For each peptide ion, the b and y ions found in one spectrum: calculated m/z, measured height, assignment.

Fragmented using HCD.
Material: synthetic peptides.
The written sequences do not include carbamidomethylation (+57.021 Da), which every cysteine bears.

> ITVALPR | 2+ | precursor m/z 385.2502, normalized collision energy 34
175.119 = 265 = y1
215.139 = 166 = b2
272.172 = 172 = y2
385.256 = 281 = y3
456.293 = 747 = y4
555.361 = 1000 = y5
656.409 = 642 = y6

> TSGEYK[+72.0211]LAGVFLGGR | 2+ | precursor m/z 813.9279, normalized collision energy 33
175.119 = 197 = y1
189.087 = 93 = b2
232.140 = 45 = y2
246.108 = 48 = b3
289.162 = 174 = y3
375.151 = 143 = b4
402.246 = 108 = y4
538.214 = 42 = b5
549.314 = 303 = y5
648.383 = 87 = y6
705.404 = 716 = y7
738.330 = 53 = b6
776.441 = 1000 = y8
851.415 = 27 = b7
889.525 = 955 = y9
922.452 = 19 = b8
1089.641 = 551 = y10
1252.705 = 343 = y11
1381.747 = 23 = y12
1438.769 = 67 = y13
1525.801 = 16 = y14

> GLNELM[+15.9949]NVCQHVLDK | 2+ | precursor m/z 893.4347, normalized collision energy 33
147.113 = 738 = y1
171.113 = 491 = b2
262.140 = 869 = y2
285.156 = 632 = b3
375.224 = 1000 = y3
414.198 = 606 = b4
474.292 = 426 = y4
527.282 = 198 = b5
611.351 = 621 = y5
656.792 = 60 = b11 2+
674.318 = 114 = b6
739.410 = 216 = y6
887.429 = 97 = b8